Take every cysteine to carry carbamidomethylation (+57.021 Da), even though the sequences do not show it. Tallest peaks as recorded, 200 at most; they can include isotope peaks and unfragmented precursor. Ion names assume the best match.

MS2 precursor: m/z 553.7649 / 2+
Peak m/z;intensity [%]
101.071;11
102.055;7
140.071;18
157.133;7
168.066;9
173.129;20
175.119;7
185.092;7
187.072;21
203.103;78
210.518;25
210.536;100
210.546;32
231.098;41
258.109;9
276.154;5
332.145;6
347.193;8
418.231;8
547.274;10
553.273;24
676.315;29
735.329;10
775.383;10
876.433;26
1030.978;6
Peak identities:
y2	276.154
y3	347.193
y4	418.231
y5	547.274
y6	676.315
y7	775.383
y8	876.433
b2	231.098
b3	332.145
a2	203.103
E immonium	102.055
Match: TETVEEAAEK (almost certain, 99%)
Elemental formula: C45H75N11O21; Calculated monoisotopic mass: 1105.5139 Da; Precursor error: +1.2 ppm; Bond coverage: 7 of 9; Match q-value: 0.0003

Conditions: This sample is of Macrostomum lignano origin. Experimental condition: strain: DV1; material: tail tissue; extract: deglycosylated. Digested with trypsin. Measured on Q Exactive (HCD).